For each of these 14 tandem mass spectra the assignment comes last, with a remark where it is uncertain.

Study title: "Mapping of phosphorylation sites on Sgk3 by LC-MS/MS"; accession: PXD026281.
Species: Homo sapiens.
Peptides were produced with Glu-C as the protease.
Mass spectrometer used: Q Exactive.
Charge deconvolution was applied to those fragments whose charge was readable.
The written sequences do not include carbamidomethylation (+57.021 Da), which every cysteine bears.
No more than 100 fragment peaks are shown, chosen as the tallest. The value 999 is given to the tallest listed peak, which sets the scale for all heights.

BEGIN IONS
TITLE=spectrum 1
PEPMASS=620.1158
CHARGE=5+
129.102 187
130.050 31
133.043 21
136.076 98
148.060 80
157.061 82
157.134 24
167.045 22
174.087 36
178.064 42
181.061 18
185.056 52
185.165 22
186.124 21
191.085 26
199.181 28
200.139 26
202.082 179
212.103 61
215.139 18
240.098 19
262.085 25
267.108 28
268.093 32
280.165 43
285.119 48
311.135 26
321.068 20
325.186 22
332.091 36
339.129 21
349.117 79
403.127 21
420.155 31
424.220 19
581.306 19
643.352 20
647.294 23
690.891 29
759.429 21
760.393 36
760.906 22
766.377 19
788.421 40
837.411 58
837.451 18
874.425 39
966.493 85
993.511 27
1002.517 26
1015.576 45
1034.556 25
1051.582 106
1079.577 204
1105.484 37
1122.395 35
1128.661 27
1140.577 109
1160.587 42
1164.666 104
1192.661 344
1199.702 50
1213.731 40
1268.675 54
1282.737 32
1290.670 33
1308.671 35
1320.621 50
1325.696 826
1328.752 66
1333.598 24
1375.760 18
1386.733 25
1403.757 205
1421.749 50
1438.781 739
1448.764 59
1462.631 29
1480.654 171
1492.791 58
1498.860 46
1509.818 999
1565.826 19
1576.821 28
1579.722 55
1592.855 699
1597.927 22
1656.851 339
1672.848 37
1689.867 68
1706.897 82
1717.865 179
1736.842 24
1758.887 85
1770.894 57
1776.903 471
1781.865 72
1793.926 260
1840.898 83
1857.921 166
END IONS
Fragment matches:
148.06 → y1 +E
647.29 → y5
874.43 → y7 +NL
1002.52 → y8 +K
1160.59 → y10 +SA
1320.62 → y11 +C
1480.65 → y12 +C
1579.72 → y13 +V
837.45 → b7
966.49 → b8 +E
1079.58 → b9 +I
1192.66 → b10 +L
1403.76 → b12 +PN
130.05 → y1-H2O
1462.63 → y12-H2O
1386.73 → b12-NH3
157.13 → a2
1051.58 → a9
1164.67 → a10
1375.76 → a12
133.04 → imm C(cam)
Call: IACRKAHEILPNLVCCSAKNLRDIDE with an M+1 precursor
Match confidence: 95%
Modifications: only the fixed ones
Organism: Homo sapiens

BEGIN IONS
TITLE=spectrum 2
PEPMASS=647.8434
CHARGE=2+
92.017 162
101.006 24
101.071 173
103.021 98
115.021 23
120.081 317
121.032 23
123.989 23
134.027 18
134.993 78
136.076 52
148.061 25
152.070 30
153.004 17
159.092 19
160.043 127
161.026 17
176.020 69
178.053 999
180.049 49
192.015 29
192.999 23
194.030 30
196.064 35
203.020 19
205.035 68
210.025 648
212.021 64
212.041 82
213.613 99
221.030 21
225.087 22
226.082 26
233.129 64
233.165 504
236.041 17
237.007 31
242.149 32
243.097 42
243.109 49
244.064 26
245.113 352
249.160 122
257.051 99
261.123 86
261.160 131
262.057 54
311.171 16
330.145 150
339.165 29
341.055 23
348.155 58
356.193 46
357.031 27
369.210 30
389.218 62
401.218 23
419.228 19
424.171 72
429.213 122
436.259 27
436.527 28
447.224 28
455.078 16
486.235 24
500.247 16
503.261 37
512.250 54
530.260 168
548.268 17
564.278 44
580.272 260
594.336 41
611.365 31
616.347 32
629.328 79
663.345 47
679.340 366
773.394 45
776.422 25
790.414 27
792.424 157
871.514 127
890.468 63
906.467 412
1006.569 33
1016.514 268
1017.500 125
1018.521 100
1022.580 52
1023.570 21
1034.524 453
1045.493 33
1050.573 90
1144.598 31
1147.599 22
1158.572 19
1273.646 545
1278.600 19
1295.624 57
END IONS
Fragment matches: no ion series assigned
Call: unknown

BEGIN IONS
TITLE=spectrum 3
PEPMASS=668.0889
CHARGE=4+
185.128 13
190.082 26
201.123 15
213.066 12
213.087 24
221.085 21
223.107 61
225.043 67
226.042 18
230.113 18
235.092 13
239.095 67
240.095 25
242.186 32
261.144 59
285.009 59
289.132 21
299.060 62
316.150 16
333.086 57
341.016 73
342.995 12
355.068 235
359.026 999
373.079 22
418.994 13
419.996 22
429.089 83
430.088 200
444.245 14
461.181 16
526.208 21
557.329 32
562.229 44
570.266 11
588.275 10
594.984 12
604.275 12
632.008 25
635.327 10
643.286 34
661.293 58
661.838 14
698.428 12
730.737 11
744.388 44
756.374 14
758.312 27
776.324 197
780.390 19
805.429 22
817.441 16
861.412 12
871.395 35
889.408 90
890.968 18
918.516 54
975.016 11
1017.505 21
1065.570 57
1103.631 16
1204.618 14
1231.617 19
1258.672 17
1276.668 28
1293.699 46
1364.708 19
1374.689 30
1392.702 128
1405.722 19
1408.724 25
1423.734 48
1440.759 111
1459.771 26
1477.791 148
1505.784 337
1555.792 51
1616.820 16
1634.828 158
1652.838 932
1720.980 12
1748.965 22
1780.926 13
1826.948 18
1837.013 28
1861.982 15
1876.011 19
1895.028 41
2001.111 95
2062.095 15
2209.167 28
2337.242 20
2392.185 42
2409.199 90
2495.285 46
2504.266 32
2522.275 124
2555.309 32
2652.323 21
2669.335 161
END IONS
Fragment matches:
261.14 → y2 +LE
1065.57 → y10
1440.76 → y13 +W(kyn)GK
1555.79 → y14 +D
1652.84 → y15 +P
1780.93 → y16 +K
890.97 → y16++
632.01 → y17+++ +L
2209.17 → y20 +TVD
2337.24 → y21 +K
333.09 → b3 +DGC
461.18 → b4 +K
562.23 → b5 +T
661.29 → b6 +V
776.32 → b7 +D
889.41 → b8 +L
1017.51 → b9 +K
756.37 → b20+++
2409.20 → b22 +AA
2522.28 → b23 +L
1423.73 → y13-NH3
1634.83 → y15-H2O
1876.01 → y17-H2O
643.29 → b6-H2O
758.31 → b7-H2O
871.40 → b8-H2O
2392.19 → b22-NH3
2504.27 → b23-H2O
861.41 → a8
2669.34 → p
316.15 → int TVD
444.25 → int KTVD
588.28 → int PDW(kyn)GK
Call: DGCKTVDLKPDW(kyn)GKGYSRKAAALE
Match confidence: 85%
Other candidates: none of these (confidence 15%)
Modifications: oxidation to kynurenine on W12
Mass error: -0.5 ppm
Organism: Homo sapiens

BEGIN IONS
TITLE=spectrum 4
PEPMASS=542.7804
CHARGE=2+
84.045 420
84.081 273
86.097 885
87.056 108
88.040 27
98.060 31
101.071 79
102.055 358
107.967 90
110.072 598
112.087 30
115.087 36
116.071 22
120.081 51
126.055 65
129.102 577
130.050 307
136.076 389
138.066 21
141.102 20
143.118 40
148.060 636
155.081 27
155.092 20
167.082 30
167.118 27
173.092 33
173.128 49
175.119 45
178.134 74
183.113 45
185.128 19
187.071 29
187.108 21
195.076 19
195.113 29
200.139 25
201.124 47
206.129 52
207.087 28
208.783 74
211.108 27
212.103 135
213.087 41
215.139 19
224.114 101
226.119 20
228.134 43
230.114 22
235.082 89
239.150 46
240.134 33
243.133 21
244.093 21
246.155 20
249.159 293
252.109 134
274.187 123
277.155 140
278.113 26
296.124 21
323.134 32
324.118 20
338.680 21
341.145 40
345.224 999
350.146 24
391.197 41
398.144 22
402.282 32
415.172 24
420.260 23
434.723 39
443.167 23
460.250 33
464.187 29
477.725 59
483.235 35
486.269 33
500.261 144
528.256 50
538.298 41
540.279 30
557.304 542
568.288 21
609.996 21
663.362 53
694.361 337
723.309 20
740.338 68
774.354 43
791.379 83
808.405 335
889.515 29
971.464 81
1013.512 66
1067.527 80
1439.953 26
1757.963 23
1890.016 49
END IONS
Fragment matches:
246.16 → y2 +RA
345.22 → y3 +V
460.25 → y4 +D
557.30 → y5 +P
694.36 → y6 +H
808.41 → y7 +N
971.46 → y8 +Y
277.16 → b2 +LY
391.20 → b3 +N
528.26 → b4 +H
740.34 → b6 +PD
540.28 → y5-NH3
338.68 → y6-H2O++
791.38 → y7-NH3
477.73 → y8-NH3++
723.31 → b6-NH3
249.16 → a2
500.26 → a4
213.09 → int PD
224.11 → int NH-CO
252.11 → int NH
278.11 → int YN
350.15 → int HPD
415.17 → int YNH
464.19 → int NHPD
86.10 → imm L/I
87.06 → imm N
88.04 → imm D
110.07 → imm H
112.09 → imm R-NH3
136.08 → imm Y
Call: LYNHPDVRA
Match confidence: 99%
Modifications: none
Mass error: +0.1 ppm
Organism: Homo sapiens

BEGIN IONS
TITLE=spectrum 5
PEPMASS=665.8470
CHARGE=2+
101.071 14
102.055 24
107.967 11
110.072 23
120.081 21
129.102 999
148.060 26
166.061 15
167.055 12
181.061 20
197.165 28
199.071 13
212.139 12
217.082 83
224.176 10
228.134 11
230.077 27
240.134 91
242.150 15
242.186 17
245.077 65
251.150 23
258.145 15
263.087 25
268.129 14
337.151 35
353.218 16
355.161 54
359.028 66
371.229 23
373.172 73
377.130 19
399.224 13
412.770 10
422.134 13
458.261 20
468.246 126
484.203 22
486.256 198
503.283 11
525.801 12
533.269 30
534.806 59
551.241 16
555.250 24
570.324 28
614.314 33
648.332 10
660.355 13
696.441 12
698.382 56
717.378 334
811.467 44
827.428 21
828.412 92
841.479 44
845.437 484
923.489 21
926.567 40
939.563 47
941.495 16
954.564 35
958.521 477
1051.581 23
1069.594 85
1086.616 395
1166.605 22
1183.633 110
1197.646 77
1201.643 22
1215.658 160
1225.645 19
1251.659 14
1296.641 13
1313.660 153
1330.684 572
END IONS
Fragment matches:
148.06 → y1 +E
263.09 → y2 +D
377.13 → y3 +N
660.36 → y5 +K(me3)I
717.38 → y6 +G
845.44 → y7 +Q
958.52 → y8 +L
1086.62 → y9 +K
1215.66 → y10 +E
245.08 → b2 +DE
373.17 → b3 +K
486.26 → b4 +L
614.31 → b5 +Q
841.48 → b7 +GK(me3)
954.56 → b8 +I
534.81 → b9++ +N
1183.63 → b10 +D
827.43 → y7-H2O
828.41 → y7-NH3
941.50 → y8-NH3
1069.59 → y9-NH3
1197.65 → y10-H2O
355.16 → b3-H2O
468.25 → b4-H2O
1051.58 → b9-NH3
525.80 → b9-H2O++
1166.61 → b10-NH3
217.08 → a2
458.26 → a4
926.57 → a8
1330.68 → p
228.13 → int IN
230.08 → int ND
240.13 → int EK-H2O
242.15 → int LQ
242.19 → int KL
258.15 → int EK
353.22 → int EKL-H2O
371.23 → int EKL
101.07 → imm Q
102.06 → imm E
Call: DEKLQGK(me3)INDE
Match confidence: 90%
Modifications: trimethylation on K7
Mass error: +1.4 ppm
Organism: Homo sapiens

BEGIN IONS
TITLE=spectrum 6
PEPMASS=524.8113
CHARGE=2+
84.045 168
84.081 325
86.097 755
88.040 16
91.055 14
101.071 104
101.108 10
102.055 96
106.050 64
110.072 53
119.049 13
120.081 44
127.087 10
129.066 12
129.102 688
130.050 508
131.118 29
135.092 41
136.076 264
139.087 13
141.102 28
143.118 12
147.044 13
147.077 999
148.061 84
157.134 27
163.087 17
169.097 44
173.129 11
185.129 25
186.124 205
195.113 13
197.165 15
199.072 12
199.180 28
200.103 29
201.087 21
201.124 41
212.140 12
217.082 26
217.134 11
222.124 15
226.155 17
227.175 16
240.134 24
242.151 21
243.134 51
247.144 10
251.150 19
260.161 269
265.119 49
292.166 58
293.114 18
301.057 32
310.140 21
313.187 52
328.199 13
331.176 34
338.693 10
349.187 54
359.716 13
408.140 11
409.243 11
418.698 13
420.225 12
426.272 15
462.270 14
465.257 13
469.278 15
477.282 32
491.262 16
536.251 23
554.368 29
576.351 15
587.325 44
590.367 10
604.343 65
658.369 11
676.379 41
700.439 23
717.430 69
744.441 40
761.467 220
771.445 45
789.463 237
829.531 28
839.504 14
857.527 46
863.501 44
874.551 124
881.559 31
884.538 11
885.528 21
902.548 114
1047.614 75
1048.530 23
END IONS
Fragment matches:
147.08 → y1 +Q
260.16 → y2 +L
700.44 → y6
863.50 → y7 +Y
186.12 → b2 +GK
349.19 → b3 +Y
477.28 → b4 +K
676.38 → b6 +QA
338.69 → b6++
789.46 → b7 +L
902.55 → b8 +L
129.07 → y1-H2O
130.05 → y1-NH3
242.15 → y2-H2O
243.13 → y2-NH3
426.27 → y4-H2O
169.10 → b2-NH3
331.18 → b3-H2O
587.33 → b5-H2O
658.37 → b6-H2O
771.45 → b7-H2O
884.54 → b8-H2O
885.53 → b8-NH3
761.47 → a7
874.55 → a8
157.13 → int AL-CO
185.13 → int AL
199.18 → int LL-CO
200.10 → int QA
227.18 → int LL
292.17 → int KY
313.19 → int QAL
328.20 → int KQA
420.23 → int YKQ
491.26 → int YKQA
84.05 → imm Q-NH3
84.08 → imm K-NH3
86.10 → imm L/I
101.07 → imm Q
101.11 → imm K
136.08 → imm Y
Call: GKYKQALLQ
Match confidence: 99%
Modifications: none
Mass error: +0.3 ppm
Organism: Homo sapiens

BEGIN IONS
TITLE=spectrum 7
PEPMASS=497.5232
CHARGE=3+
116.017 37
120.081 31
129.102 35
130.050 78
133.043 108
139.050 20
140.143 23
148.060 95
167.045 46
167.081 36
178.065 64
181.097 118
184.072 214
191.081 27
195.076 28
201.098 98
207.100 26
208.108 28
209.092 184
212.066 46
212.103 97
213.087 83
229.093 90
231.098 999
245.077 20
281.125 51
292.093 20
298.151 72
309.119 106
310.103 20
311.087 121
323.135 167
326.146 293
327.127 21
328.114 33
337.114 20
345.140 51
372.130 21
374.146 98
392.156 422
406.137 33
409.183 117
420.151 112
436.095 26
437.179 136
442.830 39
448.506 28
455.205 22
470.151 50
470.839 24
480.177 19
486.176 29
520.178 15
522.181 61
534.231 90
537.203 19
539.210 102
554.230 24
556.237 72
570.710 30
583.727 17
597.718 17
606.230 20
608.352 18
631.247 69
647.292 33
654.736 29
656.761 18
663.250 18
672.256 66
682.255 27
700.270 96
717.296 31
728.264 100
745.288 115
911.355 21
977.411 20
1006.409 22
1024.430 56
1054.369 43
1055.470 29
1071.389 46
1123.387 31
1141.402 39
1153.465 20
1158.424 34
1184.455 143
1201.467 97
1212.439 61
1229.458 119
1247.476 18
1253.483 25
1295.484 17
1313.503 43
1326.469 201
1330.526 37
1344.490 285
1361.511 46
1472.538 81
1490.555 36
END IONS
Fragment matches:
148.06 → y1 +E
1055.47 → y10
1330.53 → y12 +CD
436.10 → b3 +CCD
1071.39 → b9
1158.42 → b10 +S
1229.46 → b11 +A
672.26 → b12++ +N
130.05 → y1-H2O
245.08 → y2-NH3
1153.47 → y11-NH3
1313.50 → y12-NH3
656.76 → y12-H2O++
1054.37 → b9-NH3
1141.40 → b10-NH3
570.71 → b10-H2O++
1212.44 → b11-NH3
606.23 → b11-H2O++
1326.47 → b12-NH3
663.25 → b12-H2O++
133.04 → a1
1201.47 → a11
1490.56 → p
Call: CCDKALGLDSANE and a calcium ion in place of two protons (+37.947 Da), position not fixed by the fragments
Match confidence: 90%
Organism: Homo sapiens

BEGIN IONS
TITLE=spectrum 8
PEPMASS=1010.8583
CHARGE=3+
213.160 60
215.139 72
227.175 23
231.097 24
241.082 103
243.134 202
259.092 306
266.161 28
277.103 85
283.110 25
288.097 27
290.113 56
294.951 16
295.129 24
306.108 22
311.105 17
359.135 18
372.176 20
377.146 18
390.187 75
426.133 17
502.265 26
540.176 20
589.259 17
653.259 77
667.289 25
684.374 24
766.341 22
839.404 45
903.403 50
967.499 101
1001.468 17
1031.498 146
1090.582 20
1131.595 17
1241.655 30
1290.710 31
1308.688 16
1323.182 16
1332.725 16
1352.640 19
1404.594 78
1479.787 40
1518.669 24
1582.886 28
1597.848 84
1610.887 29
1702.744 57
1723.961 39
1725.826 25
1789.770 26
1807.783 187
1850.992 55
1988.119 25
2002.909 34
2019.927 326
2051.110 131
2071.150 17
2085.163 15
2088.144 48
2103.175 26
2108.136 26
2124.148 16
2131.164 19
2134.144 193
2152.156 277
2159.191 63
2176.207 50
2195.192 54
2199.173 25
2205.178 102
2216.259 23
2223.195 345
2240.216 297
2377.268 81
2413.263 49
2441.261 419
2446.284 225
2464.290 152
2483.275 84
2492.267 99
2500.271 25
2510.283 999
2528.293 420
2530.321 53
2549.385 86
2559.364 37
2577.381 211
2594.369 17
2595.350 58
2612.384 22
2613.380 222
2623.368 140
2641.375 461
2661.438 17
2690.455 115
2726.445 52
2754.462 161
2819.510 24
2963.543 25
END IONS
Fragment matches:
277.10 → y2 +EE
390.19 → y3 +L
311.11 → b2 +M(ox)Y
426.13 → b3 +D
540.18 → b4 +N
653.26 → b5 +I
766.34 → b6 +L
903.40 → b7 +H
1031.50 → b8 +K
1597.85 → b13
1850.99 → b16 +PGV
2051.11 → b18 +SL
2152.16 → b19 +T
2223.20 → b20 +A
2441.26 → b21 +W(diox)
2528.29 → b22 +S
2641.38 → b23 +I
2754.46 → b24 +L
259.09 → y2-H2O
372.18 → y3-H2O
589.26 → b5-CH4SO
839.40 → b7-CH4SO
967.50 → b8-CH4SO
2088.14 → b19-CH4SO
2134.14 → b19-H2O
2159.19 → b20-CH4SO
2205.18 → b20-H2O
2377.27 → b21-CH4SO
2464.29 → b22-CH4SO
2510.28 → b22-H2O
2577.38 → b23-CH4SO
2623.37 → b23-H2O
2690.46 → b24-CH4SO
2819.51 → b25-CH4SO
283.11 → a2
2124.15 → a19
2195.19 → a20
2413.26 → a21
2613.38 → a23
215.14 → int LT
227.18 → int IL
243.13 → int LE
266.16 → int HK
288.10 → int W(diox)S-H2O
290.11 → int AW(diox)
306.11 → int W(diox)S
359.14 → int AW(diox)S-H2O
377.15 → int AW(diox)S
Call: M(ox)YDNILHKPLSLRPGVSLTAW(diox)SILEE
Match confidence: 85%
Other candidates: none of these (confidence 15%)
Modifications: oxidation on M1 and dioxidation on W21
Mass error: -0.0 ppm
Organism: Homo sapiens

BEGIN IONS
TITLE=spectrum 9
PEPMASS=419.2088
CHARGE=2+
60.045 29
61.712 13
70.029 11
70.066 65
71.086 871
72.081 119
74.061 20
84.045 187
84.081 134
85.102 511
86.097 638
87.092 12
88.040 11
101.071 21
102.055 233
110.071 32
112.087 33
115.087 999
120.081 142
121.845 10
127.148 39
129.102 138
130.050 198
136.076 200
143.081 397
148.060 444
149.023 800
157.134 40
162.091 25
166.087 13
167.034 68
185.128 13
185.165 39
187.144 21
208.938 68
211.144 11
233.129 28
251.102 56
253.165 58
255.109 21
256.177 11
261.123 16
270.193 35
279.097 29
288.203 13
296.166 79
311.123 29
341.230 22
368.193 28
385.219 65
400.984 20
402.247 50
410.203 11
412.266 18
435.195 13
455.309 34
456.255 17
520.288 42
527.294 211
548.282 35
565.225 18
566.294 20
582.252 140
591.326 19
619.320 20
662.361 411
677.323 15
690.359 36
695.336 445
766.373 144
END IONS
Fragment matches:
148.06 → y1 +E
311.12 → y2 +Y
582.25 → y4 +RD
695.34 → y5 +L
766.37 → y6 +A
143.08 → b2 +AA
412.27 → b4 +LR
527.29 → b5 +D
690.36 → b6 +Y
130.05 → y1-H2O
565.23 → y4-NH3
677.32 → y5-H2O
115.09 → a2
662.36 → a6
410.20 → p-H2O++
157.13 → int AL-CO
185.13 → int AL
251.10 → int DY-CO
270.19 → int LR
279.10 → int DY
341.23 → int ALR
385.22 → int LRD
456.26 → int ALRD
548.28 → int LRDY
84.05 → imm E-H2O
86.10 → imm L/I
88.04 → imm D
102.06 → imm E
112.09 → imm R-NH3
136.08 → imm Y
Call: AALRDYE
Match confidence: 99%
Modifications: none
Mass error: +0.3 ppm
Organism: Homo sapiens

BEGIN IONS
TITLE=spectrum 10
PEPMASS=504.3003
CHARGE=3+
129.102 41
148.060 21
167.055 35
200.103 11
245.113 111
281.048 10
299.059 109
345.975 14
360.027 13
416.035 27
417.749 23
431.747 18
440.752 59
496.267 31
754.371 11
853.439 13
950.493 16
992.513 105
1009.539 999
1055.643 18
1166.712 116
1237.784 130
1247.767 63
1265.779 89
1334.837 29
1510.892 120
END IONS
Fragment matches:
148.06 → y1 +E
245.11 → y2 +P
1166.71 → b10
1265.78 → b11 +V
1247.77 → b11-H2O
129.10 → a2
1237.78 → a11
Call: GVRKIAREQKVPE with an M+1 precursor
Match confidence: 90%
Modifications: none
Organism: Homo sapiens

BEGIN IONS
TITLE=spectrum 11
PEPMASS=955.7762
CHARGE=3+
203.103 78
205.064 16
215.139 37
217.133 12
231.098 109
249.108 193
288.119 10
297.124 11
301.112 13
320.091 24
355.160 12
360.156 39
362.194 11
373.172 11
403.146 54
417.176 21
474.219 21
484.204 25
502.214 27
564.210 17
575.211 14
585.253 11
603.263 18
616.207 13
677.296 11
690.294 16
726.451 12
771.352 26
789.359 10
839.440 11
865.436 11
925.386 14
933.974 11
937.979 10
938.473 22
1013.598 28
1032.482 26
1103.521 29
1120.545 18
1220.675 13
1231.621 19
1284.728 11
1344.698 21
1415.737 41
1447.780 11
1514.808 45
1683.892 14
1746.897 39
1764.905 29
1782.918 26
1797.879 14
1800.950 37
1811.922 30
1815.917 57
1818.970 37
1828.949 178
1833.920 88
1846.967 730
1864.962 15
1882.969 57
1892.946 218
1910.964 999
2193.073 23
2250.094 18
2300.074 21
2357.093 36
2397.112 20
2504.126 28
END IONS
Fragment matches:
249.11 → y2 +TE
362.19 → y3 +I
231.10 → b2 +TE
288.12 → b3 +G
403.15 → b4 +D
502.21 → b5 +V
603.26 → b6 +T
690.29 → b7 +S
789.36 → b8 +V
1032.48 → b10 +KD
1103.52 → b11 +A
1231.62 → b12 +K
1344.70 → b13 +I
1415.74 → b14 +A
1514.81 → b15 +V
839.44 → b16++ +Y
1764.91 → b17 +S
2300.07 → b21
2357.09 → b22 +G
2504.13 → b23 +M(ox)
484.20 → b5-H2O
585.25 → b6-H2O
771.35 → b8-H2O
1746.90 → b17-H2O
203.10 → a2
474.22 → a5
320.09 → int DGM(ox)
373.17 → int GDVT
Call: TEGDVTSVKDAKIAVYSCP(ox)FDGM(ox)ITE
Match confidence: 70%
Other candidates: none of these (confidence 30%)

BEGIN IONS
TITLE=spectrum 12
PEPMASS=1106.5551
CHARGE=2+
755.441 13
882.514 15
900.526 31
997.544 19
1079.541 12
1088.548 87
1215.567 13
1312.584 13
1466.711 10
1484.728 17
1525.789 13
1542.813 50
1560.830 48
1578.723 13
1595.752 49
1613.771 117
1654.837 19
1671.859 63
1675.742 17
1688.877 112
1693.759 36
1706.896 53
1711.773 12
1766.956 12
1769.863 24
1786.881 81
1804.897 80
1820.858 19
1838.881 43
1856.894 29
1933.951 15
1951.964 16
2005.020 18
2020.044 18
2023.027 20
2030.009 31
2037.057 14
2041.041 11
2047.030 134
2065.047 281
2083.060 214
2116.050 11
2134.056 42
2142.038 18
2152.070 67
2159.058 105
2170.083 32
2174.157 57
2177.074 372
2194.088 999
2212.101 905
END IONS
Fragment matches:
1215.57 → y10
1613.77 → y13 +RQN
1856.89 → y15 +KD
755.44 → b6
997.54 → b8 +QN
1804.90 → b15
1951.96 → b16 +F
2065.05 → b17 +L
1312.58 → y11-NH3
1595.75 → y13-H2O
1711.77 → y14-NH3
1838.88 → y15-H2O
1786.88 → b15-H2O
1933.95 → b16-H2O
2047.03 → b17-H2O
2037.06 → a17
2212.10 → p
Call: LLEKDRQNRLGAKEDFLE with a calcium ion in place of two protons (+37.947 Da) (unlocalised)
Match confidence: 40%
Other candidates: none of these (confidence 60%)

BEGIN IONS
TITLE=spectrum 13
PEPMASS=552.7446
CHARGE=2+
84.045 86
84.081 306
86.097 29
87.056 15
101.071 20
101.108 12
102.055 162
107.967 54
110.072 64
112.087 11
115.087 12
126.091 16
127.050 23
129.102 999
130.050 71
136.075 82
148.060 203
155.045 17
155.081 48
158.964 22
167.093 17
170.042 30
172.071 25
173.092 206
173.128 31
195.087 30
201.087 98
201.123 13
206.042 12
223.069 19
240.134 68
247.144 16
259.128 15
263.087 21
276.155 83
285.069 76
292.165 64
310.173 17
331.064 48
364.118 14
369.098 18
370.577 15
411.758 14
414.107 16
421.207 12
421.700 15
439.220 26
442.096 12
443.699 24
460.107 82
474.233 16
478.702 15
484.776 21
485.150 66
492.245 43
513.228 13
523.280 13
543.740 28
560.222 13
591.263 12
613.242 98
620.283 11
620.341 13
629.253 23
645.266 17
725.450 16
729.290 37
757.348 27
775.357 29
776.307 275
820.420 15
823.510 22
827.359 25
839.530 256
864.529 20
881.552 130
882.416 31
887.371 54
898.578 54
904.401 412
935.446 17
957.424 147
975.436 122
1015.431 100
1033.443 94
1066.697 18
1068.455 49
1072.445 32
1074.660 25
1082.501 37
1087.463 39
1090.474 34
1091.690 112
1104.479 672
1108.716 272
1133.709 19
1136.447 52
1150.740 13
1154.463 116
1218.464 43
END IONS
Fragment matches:
148.06 → y1 +E
285.07 → y2 +D(na)
414.11 → y3 +E
485.15 → y4 +A
613.24 → y5 +K
776.31 → y6 +Y
904.40 → y7 +K
1033.44 → y8 +E
201.09 → b2 +AE
492.25 → b4 +KY
620.34 → b5 +K
820.42 → b7 +AE
957.42 → b8 +D(na)
130.05 → y1-H2O
887.37 → y7-NH3
443.70 → y7-H2O++
1015.43 → y8-H2O
474.23 → b4-H2O
173.09 → a2
543.74 → p-H2O++
1104.48 → p
421.21 → int EKY
84.05 → imm E-H2O
84.08 → imm K-NH3
101.11 → imm K
102.06 → imm E
136.08 → imm Y
Call: AEKYKAEDE with a sodium ion in place of a proton (+21.982 Da); the site is not settled
Match confidence: 90%

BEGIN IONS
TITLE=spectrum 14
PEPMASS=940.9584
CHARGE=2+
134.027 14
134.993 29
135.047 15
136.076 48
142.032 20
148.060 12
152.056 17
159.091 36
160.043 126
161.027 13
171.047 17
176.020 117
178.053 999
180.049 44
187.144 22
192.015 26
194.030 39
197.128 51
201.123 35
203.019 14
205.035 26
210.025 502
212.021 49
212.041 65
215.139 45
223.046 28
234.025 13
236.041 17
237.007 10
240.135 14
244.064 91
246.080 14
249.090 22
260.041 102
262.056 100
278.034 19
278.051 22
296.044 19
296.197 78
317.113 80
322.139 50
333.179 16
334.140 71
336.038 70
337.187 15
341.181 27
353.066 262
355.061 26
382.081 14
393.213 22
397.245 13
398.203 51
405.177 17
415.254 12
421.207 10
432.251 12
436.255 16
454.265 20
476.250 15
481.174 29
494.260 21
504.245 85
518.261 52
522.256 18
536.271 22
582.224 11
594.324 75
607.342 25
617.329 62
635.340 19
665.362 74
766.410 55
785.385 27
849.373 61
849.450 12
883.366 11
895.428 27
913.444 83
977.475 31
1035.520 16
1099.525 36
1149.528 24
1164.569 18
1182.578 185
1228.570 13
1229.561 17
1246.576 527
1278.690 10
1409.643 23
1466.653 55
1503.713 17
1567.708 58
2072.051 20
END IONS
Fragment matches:
148.06 → y1 +E
334.14 → y2 +W
481.17 → y3 +M(ox)
582.22 → y4 +T
849.37 → y7 +PVA
977.48 → y8 +K
1149.53 → y10 +GD
1246.58 → y11 +P
1409.64 → y12 +Y
1466.65 → y13 +G
1567.71 → y14 +T
215.14 → b2 +IT
415.25 → b4 +VT
635.34 → b6 +GY
785.39 → y7-CH4SO
1182.58 → y11-CH4SO
1228.57 → y11-H2O
1503.71 → y14-CH4SO
197.13 → b2-H2O
296.20 → b3-H2O
397.25 → b4-H2O
454.27 → b5-H2O
617.33 → b6-H2O
187.14 → a2
607.34 → a6
322.14 → int TGY
341.18 → int DKP
398.20 → int PGDK
421.21 → int VTGY
594.32 → int PGDKPV
136.08 → imm Y
159.09 → imm W
Call: ITVTGYPGDKPVATM(ox)WE
Match confidence: 99%
Modifications: oxidation on M15
Mass error: -0.2 ppm
Organism: Staphylococcus aureus